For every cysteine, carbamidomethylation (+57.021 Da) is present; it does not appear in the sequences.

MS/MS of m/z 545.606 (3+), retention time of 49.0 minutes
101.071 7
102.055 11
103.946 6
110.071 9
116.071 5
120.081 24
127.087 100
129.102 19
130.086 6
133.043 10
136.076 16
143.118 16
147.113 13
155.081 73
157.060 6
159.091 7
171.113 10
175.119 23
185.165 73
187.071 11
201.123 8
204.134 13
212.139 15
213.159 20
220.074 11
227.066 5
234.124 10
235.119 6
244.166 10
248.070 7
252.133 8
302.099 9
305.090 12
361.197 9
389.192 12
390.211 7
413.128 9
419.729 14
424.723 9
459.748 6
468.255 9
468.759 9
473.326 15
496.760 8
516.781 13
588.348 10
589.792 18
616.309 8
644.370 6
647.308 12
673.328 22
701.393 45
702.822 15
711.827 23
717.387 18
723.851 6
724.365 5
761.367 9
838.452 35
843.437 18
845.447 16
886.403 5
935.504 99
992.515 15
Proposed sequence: LVEN(deam)GEFQEDGIRK - near certain
Modifications: deamidation on N4; Elemental formula: C70H111N19O26; Intensity explained: 30%; Bond coverage: 9 of 13; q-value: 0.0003; From protein: 5-oxoprolinase (AXG93_4666s1210, A0A176W262); Location: 889-902; Organism: Marchantia polymorpha; Observed mass: 1633.796 Da; Order not fixed by the main ion series: G5-E6, D10-R13
Fragment matches: 147.113 y1; 588.348 y5; 717.387 y6; 845.447 y7; 992.515 y8; 496.760 y8^2+; 589.792 y10^2+; 647.308 y11^2+; 711.827 y12^2+; 761.367 y13^2+; 213.159 b2; 129.102 y1-H2O; 130.086 y1-NH3; 702.822 y12-H2O^2+; 185.165 a2; 302.099 EN(deam)G internal; 101.071 Q immonium; 102.055 E immonium; 120.081 F immonium

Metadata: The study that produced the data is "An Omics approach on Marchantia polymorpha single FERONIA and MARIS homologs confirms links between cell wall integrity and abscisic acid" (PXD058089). Derived from Marchantia polymorpha. Experimental condition: run type: fraction series; material: thallus with rhizoids; pooled conditions: Tak-1, Tak-2, Mpfer-1, Mpmri-1; extract: strong cation exchange fractionation; fraction: SCX fraction 7. Digested with trypsin. Mass spectrometer: Q Exactive Plus. Fragmentation method: HCD.